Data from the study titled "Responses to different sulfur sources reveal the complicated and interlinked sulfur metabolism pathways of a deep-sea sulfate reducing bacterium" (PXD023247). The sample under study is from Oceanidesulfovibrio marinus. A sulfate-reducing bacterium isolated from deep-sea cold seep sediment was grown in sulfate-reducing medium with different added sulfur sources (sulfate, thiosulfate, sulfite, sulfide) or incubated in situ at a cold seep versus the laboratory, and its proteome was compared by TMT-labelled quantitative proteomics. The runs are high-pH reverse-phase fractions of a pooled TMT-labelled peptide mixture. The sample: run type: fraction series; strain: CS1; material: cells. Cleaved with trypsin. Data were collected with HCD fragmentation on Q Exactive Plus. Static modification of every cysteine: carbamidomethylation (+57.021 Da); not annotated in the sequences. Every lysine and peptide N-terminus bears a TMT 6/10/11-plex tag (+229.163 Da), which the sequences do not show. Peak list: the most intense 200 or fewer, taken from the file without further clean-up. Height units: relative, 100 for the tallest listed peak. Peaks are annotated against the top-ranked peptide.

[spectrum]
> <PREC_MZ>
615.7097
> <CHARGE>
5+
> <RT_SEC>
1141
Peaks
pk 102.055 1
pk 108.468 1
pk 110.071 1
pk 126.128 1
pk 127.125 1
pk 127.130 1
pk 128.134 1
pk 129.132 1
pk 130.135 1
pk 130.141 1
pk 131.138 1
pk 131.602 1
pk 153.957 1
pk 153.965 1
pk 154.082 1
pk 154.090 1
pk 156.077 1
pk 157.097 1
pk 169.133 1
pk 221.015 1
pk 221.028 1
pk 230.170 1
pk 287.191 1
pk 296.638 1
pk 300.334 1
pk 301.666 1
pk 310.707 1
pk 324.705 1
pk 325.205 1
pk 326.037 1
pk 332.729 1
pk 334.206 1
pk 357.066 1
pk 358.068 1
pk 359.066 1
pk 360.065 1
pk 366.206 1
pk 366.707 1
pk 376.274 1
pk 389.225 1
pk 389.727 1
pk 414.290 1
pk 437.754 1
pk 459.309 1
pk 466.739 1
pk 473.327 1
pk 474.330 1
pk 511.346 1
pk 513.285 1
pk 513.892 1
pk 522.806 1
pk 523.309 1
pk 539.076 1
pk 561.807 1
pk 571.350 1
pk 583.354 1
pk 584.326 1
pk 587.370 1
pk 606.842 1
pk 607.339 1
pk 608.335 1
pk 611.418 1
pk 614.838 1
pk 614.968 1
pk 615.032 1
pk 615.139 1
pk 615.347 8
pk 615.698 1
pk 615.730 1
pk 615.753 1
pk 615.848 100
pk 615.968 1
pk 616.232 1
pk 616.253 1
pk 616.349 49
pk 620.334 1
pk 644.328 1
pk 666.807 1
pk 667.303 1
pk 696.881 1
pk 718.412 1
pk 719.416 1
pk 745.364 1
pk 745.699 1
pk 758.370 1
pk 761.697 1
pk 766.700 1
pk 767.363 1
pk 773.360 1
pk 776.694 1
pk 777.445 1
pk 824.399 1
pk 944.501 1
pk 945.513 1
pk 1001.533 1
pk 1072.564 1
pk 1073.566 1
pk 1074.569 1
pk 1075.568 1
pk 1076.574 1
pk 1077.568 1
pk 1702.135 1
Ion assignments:
376.274 y1+ +K
523.309 y2+ +M[+15.9949]
366.206 y4++ +AH
666.807 y10++
773.360 y12++ +NV
766.700 y19+++
414.290 b2+ +LA
511.346 b3+ +P
324.705 b4++ +H
777.445 b5+ +E
389.225 b5++
437.754 b6++ +P
522.806 b8++ +VA
696.881 b11++ +GYQ
459.309 y2-CH4SO+
334.206 y4-CH4SO++
102.055 Imm-E
110.071 Imm-H
230.170 intact tag
126.128 reporter
127.125 reporter
127.130 reporter
128.134 reporter
129.132 reporter
130.135 reporter
130.141 reporter
131.138 reporter
325.205 b4++ isotope
366.707 y4++ isotope
389.727 b5++ isotope
667.303 y10++ isotope
Call: LAPHEPVAGYQHNVGEDNADAHM[+15.9949]K (very high, 99%)
Modified residues: oxidation on M23
Monoisotopic mass: 3073.5082 Da
Precursor error: +1.3 ppm
Intensity explained: 5%
Backbone bonds with an ion: 12 of 23
Likely also present: GPEMNPK (2+, m/z 615.85): y2+ 473.327, b3+ 513.285, y3+ 587.370, b4+ 644.328, y4+ 718.412, b5+ 758.370, y6+ 944.501